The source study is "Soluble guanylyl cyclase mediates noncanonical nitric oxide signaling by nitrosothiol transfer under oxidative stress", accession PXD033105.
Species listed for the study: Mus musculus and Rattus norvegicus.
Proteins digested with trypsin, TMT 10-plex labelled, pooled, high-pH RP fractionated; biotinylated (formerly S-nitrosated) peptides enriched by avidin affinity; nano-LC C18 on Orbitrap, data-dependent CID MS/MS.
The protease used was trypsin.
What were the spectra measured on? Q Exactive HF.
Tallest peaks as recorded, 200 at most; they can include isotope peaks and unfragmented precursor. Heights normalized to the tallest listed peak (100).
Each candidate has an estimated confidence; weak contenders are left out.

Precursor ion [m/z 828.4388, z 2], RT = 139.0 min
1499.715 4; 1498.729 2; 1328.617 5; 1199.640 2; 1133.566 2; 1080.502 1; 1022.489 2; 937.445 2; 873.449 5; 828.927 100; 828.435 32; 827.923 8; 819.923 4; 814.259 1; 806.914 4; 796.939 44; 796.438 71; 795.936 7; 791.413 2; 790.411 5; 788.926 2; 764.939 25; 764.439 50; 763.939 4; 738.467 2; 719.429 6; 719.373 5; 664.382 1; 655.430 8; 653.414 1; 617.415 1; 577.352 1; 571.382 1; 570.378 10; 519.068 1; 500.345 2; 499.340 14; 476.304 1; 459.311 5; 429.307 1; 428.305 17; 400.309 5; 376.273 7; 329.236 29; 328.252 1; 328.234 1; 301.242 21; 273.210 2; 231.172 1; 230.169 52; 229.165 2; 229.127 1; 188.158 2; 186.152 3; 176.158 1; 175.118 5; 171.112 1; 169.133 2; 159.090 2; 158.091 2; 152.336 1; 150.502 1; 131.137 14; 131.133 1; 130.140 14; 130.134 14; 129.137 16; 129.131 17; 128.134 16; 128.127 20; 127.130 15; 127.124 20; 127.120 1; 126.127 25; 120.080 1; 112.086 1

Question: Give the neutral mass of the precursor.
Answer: 1654.863 Da, calculated as (m/z − 1.00728) × 2.

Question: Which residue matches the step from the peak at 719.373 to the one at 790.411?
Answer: A difference of 71.038 is observed; it matches alanine (A), residue mass 71.037.

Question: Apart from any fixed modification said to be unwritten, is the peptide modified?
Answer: Yes. Present: a TMT 6/10/11-plex tag on the N-terminus, methylthio (MMTS) blocking on C5, oxidation on M7, oxidation on M10 and a TMT 6/10/11-plex tag on K11.

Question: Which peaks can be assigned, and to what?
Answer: 376.273 is y1 +K[+229.1629], 719.429 is y4 +PVM[+15.9949], 329.236 is b1 +[+229.1629]-V, 428.305 is b2 +V, 499.340 is b3 +A, 570.378 is b4 +A, 719.373 is b5 +C[+45.9877], 790.411 is b6 +A, 937.445 is b7 +M[+15.9949], 1133.566 is b9 +PV, 459.311 is y2-CH4SO, 655.430 is y4-CH4SO, 873.449 is b7-CH4SO, 301.242 is a1, 400.309 is a2, 796.438 is prec-CH4SO++, 819.923 is prec-NH3++, 828.435 is prec++, 230.169 is whole tag, 126.127 is reporter, 127.120 is reporter, 127.124 is reporter, 127.130 is reporter, 128.127 is reporter, 128.134 is reporter, 129.131 is reporter, 129.137 is reporter, 130.134 is reporter, 130.140 is reporter, 131.133 is reporter, 131.137 is reporter, 231.172 is whole tag isotope, 429.307 is b2 isotope, 500.345 is b3 isotope, 571.382 is b4 isotope, 791.413 is b6 isotope, 796.939 is prec-CH4SO++ isotope

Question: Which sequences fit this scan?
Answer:
1. [+229.1629]-VVAAC[+45.9877]AM[+15.9949]PVM[+15.9949]K[+229.1629], probability 0.99

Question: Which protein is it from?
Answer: NADH-ubiquinone oxidoreductase 75 kDa subunit, mitochondrial (Ndufs1, Q91VD9, Mus musculus), residues 88 to 98 (not unique: other genes encoding it, 1).

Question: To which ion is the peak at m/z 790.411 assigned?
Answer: The peak at m/z 790.411 comes from b6, that is, the first 6 residues (VVAACA), charge 1+.

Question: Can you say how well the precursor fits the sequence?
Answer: That is an error of -3.3 ppm, since the calculated m/z is 828.4415.